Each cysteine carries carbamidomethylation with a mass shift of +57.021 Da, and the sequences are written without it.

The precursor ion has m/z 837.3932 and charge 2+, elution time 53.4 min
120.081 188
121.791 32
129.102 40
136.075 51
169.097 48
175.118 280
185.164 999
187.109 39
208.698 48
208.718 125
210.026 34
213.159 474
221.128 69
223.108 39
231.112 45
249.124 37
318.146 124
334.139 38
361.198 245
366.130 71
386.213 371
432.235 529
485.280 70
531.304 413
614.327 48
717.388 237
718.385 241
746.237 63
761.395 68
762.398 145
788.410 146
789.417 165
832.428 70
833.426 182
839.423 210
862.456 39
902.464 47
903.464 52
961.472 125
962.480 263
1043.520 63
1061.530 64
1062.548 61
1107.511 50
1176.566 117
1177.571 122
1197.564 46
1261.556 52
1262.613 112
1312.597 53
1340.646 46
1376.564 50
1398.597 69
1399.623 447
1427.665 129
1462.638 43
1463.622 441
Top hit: FTSYDVEAFEVPGGR
Match confidence: 99%
Runners-up: none
Modifications: none
Chemical formula: C76H108N18O25
Mass error: -0.9 ppm
Share of listed intensity explained: 19%
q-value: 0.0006
Taxon: Amycolatopsis mediterranei
Neutral mass: 1672.772 Da
Order not fixed by the main ion series: F1-T2, S3-V6, P12-G14
Labelled peaks: {"immonium F": 120.081, "immonium Y": 136.075, "y1": 175.118, "a2": 221.128, "b2-H2O": 231.112, "b2": 249.124, "b3-H2O": 318.146, "y4": 386.213, "y5": 485.280, "y6": 614.327, "y7": 761.395, "y8": 832.428, "y9": 961.472, "y10-NH3": 1043.520}

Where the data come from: Species sampled: Amycolatopsis mediterranei S699. The sample: material: cells. Proteins were proteolysed with trypsin. Analysis was carried out on Q Exactive.